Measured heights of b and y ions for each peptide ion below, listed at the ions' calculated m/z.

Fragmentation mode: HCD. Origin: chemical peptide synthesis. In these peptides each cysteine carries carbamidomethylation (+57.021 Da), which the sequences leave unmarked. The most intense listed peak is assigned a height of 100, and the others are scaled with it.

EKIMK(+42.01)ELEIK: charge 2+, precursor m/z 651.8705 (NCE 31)
1156.628=6 b9
1045.596=90 y8
1043.544=17 b8
932.512=100 y7
914.502=8 b7
801.472=47 y6
672.375=5 b5
631.366=24 y5
587.349=20 y9²⁺
523.302=3 y8²⁺
502.324=17 y4
466.760=3 y7²⁺
401.212=3 b6²⁺
389.239=11 y3
371.229=45 b3
260.197=38 y2
258.145=17 b2
147.113=31 y1

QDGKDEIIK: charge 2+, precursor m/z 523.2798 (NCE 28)
917.494=20 y8
899.447=26 b8
802.467=61 y7
786.363=25 b7
673.279=5 b6
617.350=33 y5
544.236=4 b5
502.324=33 y4
450.227=32 b8²⁺
401.737=43 y7²⁺
393.685=5 b7²⁺
373.281=15 y3
260.197=46 y2
244.093=33 b2
147.113=100 y1

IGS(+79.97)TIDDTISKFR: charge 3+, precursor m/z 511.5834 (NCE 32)
1094.584=15 y9
981.500=77 y8
866.473=35 y7
751.446=30 y6
681.819=4 y11²⁺
650.398=30 y5
598.320=16 y10²⁺
547.796=29 y9²⁺
537.314=100 y4
491.254=20 y8²⁺
450.282=14 y3
433.740=9 y7²⁺
376.227=15 y6²⁺
338.111=4 b3
325.703=5 y5²⁺
322.187=18 y2
269.161=9 y4²⁺
175.119=31 y1
171.113=15 b2

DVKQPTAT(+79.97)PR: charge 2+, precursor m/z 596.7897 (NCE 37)
722.323=34 y6
524.223=2 y4
489.742=3 y8²⁺
471.256=25 b4
343.198=5 b3
272.172=100 y2
215.103=3 b2
175.119=8 y1

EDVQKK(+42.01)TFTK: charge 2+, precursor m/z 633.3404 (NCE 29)
1119.568=6 b9
1021.604=13 y8
922.536=53 y7
871.452=5 b7
794.477=88 y6
770.404=16 b6
666.382=81 y5
568.819=40 y9²⁺
511.306=100 y8²⁺
496.277=34 y4
472.204=6 b4
461.771=22 y7²⁺
397.742=5 y6²⁺
395.229=25 y3
344.145=23 b3
248.160=51 y2
245.077=66 b2
147.113=41 y1

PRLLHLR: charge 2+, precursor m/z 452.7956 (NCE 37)
651.430=20 y5
617.388=22 b5
538.346=9 y4
480.329=7 b4
425.262=7 y3
404.269=3 y6²⁺
367.245=2 b3
365.740=2 b6²⁺
309.198=9 b5²⁺
288.203=17 y2
254.161=12 b2
175.119=100 y1

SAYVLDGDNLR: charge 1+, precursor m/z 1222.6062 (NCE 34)
574.294=100 y5
534.292=3 b5
421.208=12 b4
402.246=48 y3
322.140=22 b3
288.203=5 y2
175.119=24 y1

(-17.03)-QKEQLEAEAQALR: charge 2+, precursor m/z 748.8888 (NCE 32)
1257.643=12 y11
1128.601=20 y10
1000.542=60 y9
939.442=4 b8
887.458=100 y8
810.399=4 b7
758.416=87 y7
739.362=7 b6
687.378=34 y6
610.320=13 b5
558.336=40 y5
497.235=27 b4
487.299=16 y4
370.185=3 b6²⁺
369.177=28 b3
359.240=14 y3
288.203=11 y2
240.134=34 b2
175.119=24 y1

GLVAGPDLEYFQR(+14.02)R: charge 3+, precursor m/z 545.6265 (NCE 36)
912.469=2 y6
852.446=2 b9
783.426=3 y5
732.883=35 y12²⁺
723.404=2 b8
683.349=100 y11²⁺
647.831=65 y10²⁺
619.320=20 y9²⁺
570.793=6 y8²⁺
513.280=56 y7²⁺
456.738=2 y6²⁺
392.217=12 y5²⁺
341.218=1 b4
270.181=13 b3
175.119=13 y1
171.113=27 b2

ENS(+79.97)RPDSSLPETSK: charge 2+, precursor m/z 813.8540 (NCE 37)
1383.615=3 y12
1066.420=5 b9
1060.516=13 y10
963.463=2 y9
953.336=2 b8
848.436=10 y8
761.404=2 y7
674.372=3 y6
608.812=6 y11²⁺
561.288=100 y5
464.235=9 y4
335.193=72 y3
234.145=63 y2
147.113=37 y1

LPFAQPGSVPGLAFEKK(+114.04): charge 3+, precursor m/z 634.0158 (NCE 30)
1164.641=2 b12
1051.557=15 b11
1003.557=48 y8
906.504=29 y7
897.483=44 b9
893.978=2 y16²⁺
849.483=10 y6
798.414=23 b8
736.399=49 y5
711.382=6 b7
672.370=3 y12²⁺
665.362=43 y4
557.308=34 b5
551.816=2 y9²⁺
518.293=18 y3
502.282=100 y8²⁺
429.250=3 b4
389.251=16 y2
368.703=2 y5²⁺
358.213=2 b3
333.184=5 y4²⁺
261.156=9 y1
211.144=2 b2

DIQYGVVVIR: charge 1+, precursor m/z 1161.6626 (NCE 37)
1046.636=100 y9
933.552=4 y8
874.467=4 b8
805.493=12 y7
775.398=13 b7
676.330=45 b6
642.430=9 y6
585.408=5 y5
577.262=64 b5
520.240=16 b4
486.340=10 y4
387.271=14 y3
357.177=83 b3
288.203=15 y2
229.118=38 b2
175.119=82 y1

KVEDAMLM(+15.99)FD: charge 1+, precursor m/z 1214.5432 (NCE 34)
1081.506=14 b9
934.437=28 b8
787.402=100 b7
743.310=5 y6
674.318=91 b6
543.277=47 b5
541.233=7 y4
472.240=58 b4
428.149=29 y3
357.213=29 b3
281.113=7 y2
228.171=8 b2

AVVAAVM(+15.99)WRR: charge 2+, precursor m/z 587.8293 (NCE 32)
1000.540=17 b9
905.477=17 y7
834.440=17 y6
517.299=8 y3
511.324=17 b6
502.777=25 y8²⁺
412.255=58 b5
341.218=42 b4
270.181=58 b3
175.119=83 y1
171.113=100 b2